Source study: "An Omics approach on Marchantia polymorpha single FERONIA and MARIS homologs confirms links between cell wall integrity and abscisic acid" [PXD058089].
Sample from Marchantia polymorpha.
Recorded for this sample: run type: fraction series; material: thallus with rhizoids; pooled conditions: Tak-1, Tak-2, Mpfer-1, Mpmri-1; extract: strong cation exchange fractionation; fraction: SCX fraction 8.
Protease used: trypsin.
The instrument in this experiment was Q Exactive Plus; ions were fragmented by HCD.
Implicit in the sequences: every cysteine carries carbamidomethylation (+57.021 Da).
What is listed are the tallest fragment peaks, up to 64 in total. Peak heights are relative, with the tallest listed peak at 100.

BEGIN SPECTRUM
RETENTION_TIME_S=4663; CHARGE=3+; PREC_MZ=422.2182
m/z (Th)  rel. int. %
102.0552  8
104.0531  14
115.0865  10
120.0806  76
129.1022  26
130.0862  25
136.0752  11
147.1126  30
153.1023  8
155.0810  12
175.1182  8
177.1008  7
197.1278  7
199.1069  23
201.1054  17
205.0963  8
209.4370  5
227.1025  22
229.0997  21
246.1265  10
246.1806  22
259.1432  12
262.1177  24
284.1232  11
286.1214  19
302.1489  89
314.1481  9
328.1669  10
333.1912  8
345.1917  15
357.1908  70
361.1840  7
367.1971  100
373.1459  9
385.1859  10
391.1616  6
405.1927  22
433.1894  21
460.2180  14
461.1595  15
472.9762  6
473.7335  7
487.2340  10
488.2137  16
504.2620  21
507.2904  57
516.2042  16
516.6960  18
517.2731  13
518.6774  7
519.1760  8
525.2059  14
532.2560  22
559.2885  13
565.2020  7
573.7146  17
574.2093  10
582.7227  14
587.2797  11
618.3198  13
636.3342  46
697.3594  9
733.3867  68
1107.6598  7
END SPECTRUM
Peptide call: FGPMVPEGGFVK
Conf.: very high
Monoisotopic mass: 1263.6322 Da
Precursor error: +0.5 ppm
Matched intensity: 71%
Cleavages seen: 10 of 11
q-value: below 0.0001
Neutral mass: 1263.633 Da
Labelled peaks: 102.0552 [imm. E], 104.0531 [imm. M], 120.0806 [imm. F], 129.1022 [y1-H2O], 130.0862 [y1-NH3], 147.1126 [y1], 155.0810 [GP internal], 177.1008 [a2], 197.1278 [y3²⁺], 199.1069 [PE-CO internal], 201.1054 [PM-CO internal], 205.0963 [b2], 227.1025 [PE internal], 229.0997 [PM internal], 246.1806 [y2], 262.1177 [GGF internal], 284.1232 [PEG internal], 286.1214 [GPM internal], 302.1489 [b3], 328.1669 [PMV internal], 361.1840 [GGFV internal], 367.1971 [y7²⁺], 391.1616 [EGGF internal], 405.1927 [a4], 433.1894 [b4], 473.7335 [y9-NH3²⁺], 488.2137 [PEGGF internal], 504.2620 [a5], 507.2904 [y5], 532.2560 [b5], 559.2885 [y11²⁺], 587.2797 [PEGGFV internal], 618.3198 [y6-H2O], 636.3342 [y6], 733.3867 [y7]